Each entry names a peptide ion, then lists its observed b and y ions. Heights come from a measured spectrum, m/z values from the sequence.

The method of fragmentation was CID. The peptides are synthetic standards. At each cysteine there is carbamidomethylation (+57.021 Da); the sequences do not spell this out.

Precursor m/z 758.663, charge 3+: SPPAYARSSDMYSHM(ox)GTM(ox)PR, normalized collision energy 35
431.1889 111 y(7)++
474.7049 111 y(8)++
516.2453 37 b(5)
520.2548 37 y(4)
556.2366 74 y(9)++
577.2762 259 y(5)
582.2611 37 b(11)++
587.2824 37 b(6)
621.7568 481 y(10)++
663.7928 111 b(12)++
679.2703 74 y(11)++
707.3088 74 b(13)++
722.7863 74 y(12)++
724.3116 259 y(6)
743.3835 111 b(7)
775.8383 185 b(14)++
849.3560 222 b(15)++
861.3705 111 y(7)
879.8715 111 y(15)++
928.3906 74 b(17)++
948.4026 148 y(8)
961.4031 37 y(16)++
996.9217 74 y(17)++
1001.9083 148 b(18)++
1032.4745 407 b(10)
1045.4481 999 y(18)++
1163.5150 74 b(11)
1326.5784 37 b(12)
1413.6104 74 b(13)

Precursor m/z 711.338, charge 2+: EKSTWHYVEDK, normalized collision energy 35
258.1448 85 b(2)
262.1397 542 y(2)
327.1607 152 y(5)++
345.1768 68 b(3)
385.1850 34 b(6)++
391.1823 254 y(3)
446.2245 34 b(4)
466.7167 34 b(7)++
490.2508 220 y(4)
516.2509 17 b(8)++
580.7722 34 b(9)++
582.7697 423 y(9)++
632.3038 68 b(5)
638.2856 356 b(10)++
646.8171 898 y(10)++
653.3141 999 y(5)
769.3628 339 b(6)
790.3730 847 y(6)
932.4261 119 b(7)
976.4523 390 y(7)
1031.4945 423 b(8)
1077.5000 457 y(8)
1160.5371 474 b(9)
1164.5320 796 y(9)
1275.5641 440 b(10)

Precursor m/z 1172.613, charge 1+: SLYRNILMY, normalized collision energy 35
364.1867 17 b(3)
520.2878 300 b(4)
539.2898 17 y(4)
634.3307 233 b(5)
747.4148 150 b(6)
809.4338 133 y(6)
860.4988 300 b(7)
972.4971 100 y(7)
991.5394 999 b(8)
1085.5812 33 y(8)

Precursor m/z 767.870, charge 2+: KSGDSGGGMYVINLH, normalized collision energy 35
269.1608 120 y(2)
323.6432 10 b(8)++
383.2037 180 y(3)
388.1827 110 b(4)
389.1634 20 b(9)++
445.2336 20 y(7)++
470.6951 40 b(10)++
473.7444 20 y(8)++
475.2147 40 b(5)
496.2878 180 y(4)
502.2551 20 y(9)++
520.2293 80 b(11)++
532.2361 20 b(6)
574.2819 40 y(11)++
576.7713 60 b(12)++
589.2576 40 b(7)
595.3562 230 y(5)
631.7953 70 y(12)++
633.7928 140 b(13)++
646.2791 60 b(8)
660.3061 70 y(13)++
690.3348 300 b(14)++
703.8221 270 y(14)++
758.4196 999 y(6)
777.3196 50 b(9)
889.4600 50 y(7)
940.3829 170 b(10)
946.4815 40 y(8)
1003.5030 120 y(9)
1039.4513 320 b(11)
1060.5244 80 y(10)
1147.5564 240 y(11)
1152.5354 350 b(12)
1262.5834 20 y(12)
1266.5784 240 b(13)
1319.6049 70 y(13)
1379.6624 899 b(14)
1406.6368 120 y(14)

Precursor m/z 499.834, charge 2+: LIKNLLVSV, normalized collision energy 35
205.1183 589 y(2)
227.1754 180 b(2)
304.1867 200 y(3)
348.2444 30 b(6)++
355.2704 80 b(3)
386.7500 30 y(7)++
397.7786 110 b(7)++
417.2708 270 y(4)
441.2946 849 b(8)++
443.2920 50 y(8)++
469.3133 60 b(4)
530.3548 40 y(5)
582.3973 140 b(5)
644.3978 40 y(6)
695.4814 270 b(6)
772.4927 529 y(7)
794.5499 999 b(7)
881.5818 70 b(8)
885.5768 20 y(8)